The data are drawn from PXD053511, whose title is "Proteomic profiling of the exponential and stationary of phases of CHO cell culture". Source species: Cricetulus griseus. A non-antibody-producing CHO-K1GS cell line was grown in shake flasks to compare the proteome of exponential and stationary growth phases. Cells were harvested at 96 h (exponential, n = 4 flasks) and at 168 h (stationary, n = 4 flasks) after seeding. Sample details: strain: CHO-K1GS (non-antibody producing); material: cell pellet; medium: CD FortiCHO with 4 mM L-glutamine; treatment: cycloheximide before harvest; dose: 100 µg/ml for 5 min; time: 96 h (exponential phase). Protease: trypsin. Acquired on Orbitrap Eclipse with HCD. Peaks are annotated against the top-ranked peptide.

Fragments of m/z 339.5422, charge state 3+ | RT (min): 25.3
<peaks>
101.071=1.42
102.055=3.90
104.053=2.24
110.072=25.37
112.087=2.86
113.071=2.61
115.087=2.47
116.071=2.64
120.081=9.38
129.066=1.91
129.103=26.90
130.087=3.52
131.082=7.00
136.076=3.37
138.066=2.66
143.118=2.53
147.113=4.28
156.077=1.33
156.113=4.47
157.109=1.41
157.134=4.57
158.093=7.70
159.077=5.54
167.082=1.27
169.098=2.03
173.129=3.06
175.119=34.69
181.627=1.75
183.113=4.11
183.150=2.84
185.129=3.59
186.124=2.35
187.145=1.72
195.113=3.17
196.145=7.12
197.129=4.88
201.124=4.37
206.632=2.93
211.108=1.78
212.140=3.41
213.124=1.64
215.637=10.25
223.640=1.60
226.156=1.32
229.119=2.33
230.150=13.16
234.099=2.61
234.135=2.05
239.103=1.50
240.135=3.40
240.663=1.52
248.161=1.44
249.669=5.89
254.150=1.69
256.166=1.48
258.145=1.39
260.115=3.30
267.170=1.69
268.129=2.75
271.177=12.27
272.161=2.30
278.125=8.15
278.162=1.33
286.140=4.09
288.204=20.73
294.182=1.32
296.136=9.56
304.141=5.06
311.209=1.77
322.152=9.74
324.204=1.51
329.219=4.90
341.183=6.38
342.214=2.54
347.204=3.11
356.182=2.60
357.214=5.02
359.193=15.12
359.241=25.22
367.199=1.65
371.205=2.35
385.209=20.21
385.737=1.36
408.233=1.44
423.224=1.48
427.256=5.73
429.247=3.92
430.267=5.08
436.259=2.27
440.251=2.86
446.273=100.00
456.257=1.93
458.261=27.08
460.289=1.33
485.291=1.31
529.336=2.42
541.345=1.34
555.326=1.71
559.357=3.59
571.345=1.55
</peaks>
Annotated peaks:
102.055 → imm(E)
112.087 → imm(R-17)
131.082 → int SA-28
157.109 → y(1)-18
157.134 → int AI-28
158.093 → y(1)-17
159.077 → int SA
173.129 → int IS-28
175.119 → y(1)
183.113 → int IS-18
185.129 → int AI
201.124 → int IS
211.108 → int EV-18
212.140 → b(2)-18
213.124 → b(2)-17
223.640 → y(4)^2
229.119 → int EV
230.150 → b(2)
240.135 → int KE-18
254.150 → int ISA-18
258.145 → int KE
271.177 → y(2)-17
272.161 → int ISA
288.204 → y(2)
341.183 → b(3)-18
342.214 → y(3)-17
357.214 → int KEV
359.193 → b(3)
359.241 → y(3)
429.247 → y(4)-17
430.267 → a(4)
440.251 → b(4)-18
446.273 → y(4)
458.261 → b(4)
541.345 → y(5)-18
559.357 → y(5)
571.345 → b(5)
Shortlist:
1. TKEVISAIR (confidence 99%)
Modifications: none
Elemental formula: C44H81N13O14
Monoisotopic mass: 1015.6026 Da
Explained intensity: 57%
Backbone bonds with an ion: 7 of 8
Species: Cricetulus griseus
Neutral mass: 1015.605 Da
Residues the ladder does not order: T1-K2
Probable co-eluting peptide: VRDIAIATR/3 at m/z 338.87, with y(3) 347.204, b(3) 371.205, y(4) 460.289, b(5) 555.326